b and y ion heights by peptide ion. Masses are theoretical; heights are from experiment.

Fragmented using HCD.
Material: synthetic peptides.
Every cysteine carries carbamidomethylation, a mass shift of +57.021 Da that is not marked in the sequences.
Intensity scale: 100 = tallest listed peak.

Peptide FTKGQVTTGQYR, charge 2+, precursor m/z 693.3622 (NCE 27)
175.119,8.4% [y1]
249.123,8.1% [b2]
338.182,5.3% [y2]
377.218,6.9% [b3]
434.240,6.0% [b4]
523.262,9.1% [y4]
562.298,11.0% [b5]
569.304,97.6% [y10²⁺]
619.828,29.3% [y11²⁺]
624.310,13.2% [y5]
661.367,10.5% [b6]
725.358,50.2% [y6]
824.426,36.2% [y7]
863.462,3.1% [b8]
952.485,21.1% [y8]
1009.506,100.0% [y9]
1137.601,16.1% [y10]

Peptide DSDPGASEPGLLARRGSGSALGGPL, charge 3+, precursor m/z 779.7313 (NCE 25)
203.066,6.5% [b2]
229.155,18.4% [y2]
286.176,3.4% [y3]
318.093,12.3% [b3]
415.146,3.8% [b4]
472.167,3.3% [b5]
543.205,10.0% [b6]
789.957,24.5% [y17²⁺]
854.479,10.1% [y18²⁺]
897.995,54.3% [y19²⁺]
933.513,21.6% [y20²⁺]
962.024,44.6% [y21²⁺]
997.998,2.3% [b21²⁺]
1010.550,100.0% [y22²⁺]
1026.509,4.4% [b22²⁺]
1055.020,17.6% [b23²⁺]
1068.064,9.2% [y23²⁺]

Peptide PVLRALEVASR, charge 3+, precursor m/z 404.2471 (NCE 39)
175.119,84.1% [y1]
197.128,14.1% [b2]
262.151,9.5% [y2]
333.188,25.8% [y3]
390.242,5.4% [b7²⁺]
432.257,31.1% [y4]
451.264,10.5% [y8²⁺]
466.314,6.7% [b4]
507.806,68.7% [y9²⁺]
537.351,8.5% [b5]
557.341,100.0% [y10²⁺]
561.299,27.9% [y5]
674.383,13.4% [y6]
745.420,36.6% [y7]
779.477,10.0% [b7]

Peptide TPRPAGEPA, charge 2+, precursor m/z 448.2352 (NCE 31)
187.108,100.0% [y2]
290.664,3.0% [b6²⁺]
355.209,5.1% [b3]
523.299,1.2% [b5]
580.320,14.6% [b6]
697.363,1.7% [y7]
709.363,82.4% [b7]

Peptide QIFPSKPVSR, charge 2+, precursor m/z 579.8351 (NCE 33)
175.119,15.5% [y1]
242.150,23.2% [b2]
262.151,2.4% [y2]
293.687,1.9% [y5²⁺]
337.203,2.1% [y6²⁺]
385.730,28.7% [y7²⁺]
389.218,5.8% [b3]
458.272,27.2% [y4]
459.264,25.5% [y8²⁺]
586.367,6.6% [y5]
673.399,20.0% [y6]
770.452,100.0% [y7]
917.520,49.9% [y8]